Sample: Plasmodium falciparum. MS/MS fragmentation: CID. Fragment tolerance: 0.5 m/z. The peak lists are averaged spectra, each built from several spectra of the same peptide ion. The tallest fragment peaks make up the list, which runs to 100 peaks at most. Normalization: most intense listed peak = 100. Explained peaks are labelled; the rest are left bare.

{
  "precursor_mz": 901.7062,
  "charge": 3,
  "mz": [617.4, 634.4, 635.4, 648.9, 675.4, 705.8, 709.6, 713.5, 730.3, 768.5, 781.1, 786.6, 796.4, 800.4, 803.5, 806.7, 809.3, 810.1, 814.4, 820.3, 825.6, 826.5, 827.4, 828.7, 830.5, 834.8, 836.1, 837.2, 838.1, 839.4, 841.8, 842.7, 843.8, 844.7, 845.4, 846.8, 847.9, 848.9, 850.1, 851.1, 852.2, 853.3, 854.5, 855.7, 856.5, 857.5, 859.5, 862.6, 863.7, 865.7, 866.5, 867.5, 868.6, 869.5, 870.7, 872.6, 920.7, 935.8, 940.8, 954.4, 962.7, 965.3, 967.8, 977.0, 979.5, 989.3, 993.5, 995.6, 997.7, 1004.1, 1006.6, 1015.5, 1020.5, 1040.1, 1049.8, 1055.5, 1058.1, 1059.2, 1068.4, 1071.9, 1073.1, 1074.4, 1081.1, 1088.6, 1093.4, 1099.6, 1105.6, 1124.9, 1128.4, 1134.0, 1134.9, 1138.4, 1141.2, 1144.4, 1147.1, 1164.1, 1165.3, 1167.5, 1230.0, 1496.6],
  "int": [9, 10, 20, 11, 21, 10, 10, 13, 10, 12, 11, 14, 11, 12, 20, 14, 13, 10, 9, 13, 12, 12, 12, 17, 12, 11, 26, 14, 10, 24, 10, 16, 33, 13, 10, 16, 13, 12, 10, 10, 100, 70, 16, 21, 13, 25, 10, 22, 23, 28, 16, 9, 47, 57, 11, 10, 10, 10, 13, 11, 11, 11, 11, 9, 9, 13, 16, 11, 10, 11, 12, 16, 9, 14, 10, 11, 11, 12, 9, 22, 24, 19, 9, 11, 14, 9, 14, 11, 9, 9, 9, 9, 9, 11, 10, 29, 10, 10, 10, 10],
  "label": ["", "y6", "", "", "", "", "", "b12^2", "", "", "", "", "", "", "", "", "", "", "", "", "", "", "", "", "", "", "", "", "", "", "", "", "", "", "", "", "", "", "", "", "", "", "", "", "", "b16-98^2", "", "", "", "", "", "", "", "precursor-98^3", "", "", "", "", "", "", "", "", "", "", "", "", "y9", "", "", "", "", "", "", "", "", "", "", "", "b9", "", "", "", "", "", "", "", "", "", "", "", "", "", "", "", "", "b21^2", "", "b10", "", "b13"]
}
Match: NNVDDLDS[Phospho]DVEEADVTEESAVETK
Confidence: 0.85
Modifications: phosphorylation on S8; Chemical formula: C105H168N27O54P; Calculated mass: 2702.0968 Da; Intensity explained: 12%; Stretches of unproven order: N1-D9, D14-V15, T16-E18, S19-V21, E22-K24